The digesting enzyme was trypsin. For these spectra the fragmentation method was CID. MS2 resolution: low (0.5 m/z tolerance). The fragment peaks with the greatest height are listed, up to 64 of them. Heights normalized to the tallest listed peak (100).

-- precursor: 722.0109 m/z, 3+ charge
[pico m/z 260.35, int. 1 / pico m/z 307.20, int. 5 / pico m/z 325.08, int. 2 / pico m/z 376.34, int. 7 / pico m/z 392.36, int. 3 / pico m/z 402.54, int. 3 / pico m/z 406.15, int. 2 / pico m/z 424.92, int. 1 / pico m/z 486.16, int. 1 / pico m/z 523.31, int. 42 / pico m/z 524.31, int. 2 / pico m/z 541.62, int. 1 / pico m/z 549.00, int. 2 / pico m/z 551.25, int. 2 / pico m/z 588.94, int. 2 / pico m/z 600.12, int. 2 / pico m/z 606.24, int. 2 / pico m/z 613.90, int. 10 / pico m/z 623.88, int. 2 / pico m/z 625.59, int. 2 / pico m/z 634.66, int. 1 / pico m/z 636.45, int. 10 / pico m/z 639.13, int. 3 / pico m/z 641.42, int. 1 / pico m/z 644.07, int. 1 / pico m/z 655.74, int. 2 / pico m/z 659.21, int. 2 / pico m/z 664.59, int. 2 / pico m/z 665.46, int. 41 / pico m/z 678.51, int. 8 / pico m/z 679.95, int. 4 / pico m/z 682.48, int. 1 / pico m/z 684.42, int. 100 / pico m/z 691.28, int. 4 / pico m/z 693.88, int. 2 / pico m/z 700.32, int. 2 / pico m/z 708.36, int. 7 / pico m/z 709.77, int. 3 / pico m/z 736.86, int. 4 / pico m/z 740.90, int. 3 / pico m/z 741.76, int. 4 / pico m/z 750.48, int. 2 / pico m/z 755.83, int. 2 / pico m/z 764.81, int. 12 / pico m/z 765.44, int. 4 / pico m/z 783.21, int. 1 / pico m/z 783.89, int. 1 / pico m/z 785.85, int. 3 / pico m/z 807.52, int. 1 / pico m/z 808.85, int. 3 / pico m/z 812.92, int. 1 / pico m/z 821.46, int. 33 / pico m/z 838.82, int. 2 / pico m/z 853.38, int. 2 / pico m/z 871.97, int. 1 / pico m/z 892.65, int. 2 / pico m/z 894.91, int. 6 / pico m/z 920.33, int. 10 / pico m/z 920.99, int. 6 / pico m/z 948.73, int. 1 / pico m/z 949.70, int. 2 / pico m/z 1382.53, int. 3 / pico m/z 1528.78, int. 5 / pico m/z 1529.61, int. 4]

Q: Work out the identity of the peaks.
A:
ion	m/z
y1	376.34
y2	523.31
y3	636.45
y4^2+	392.36
y7^2+	600.12
y10^2+	785.85
y13^2+	920.33
y13^3+	613.90
y15^3+	665.46
y16^3+	684.42
b4	325.08
b13^2+	691.28
b14	1528.78
b14^2+	764.81
b15^2+	821.46
b16^2+	894.91
b4-18	307.20
b14-18^2+	755.83
y2 iso1	524.31
b14 iso1	1529.61

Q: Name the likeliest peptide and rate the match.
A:
#1 (ac)-AGPGPGDQDEHYDFLFK(tmt) - 99%

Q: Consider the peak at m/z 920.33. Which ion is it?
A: Identity of m/z 920.33: y13^2+ - the last 13 residues (PGDQDEHYDFLFK), charge 2+.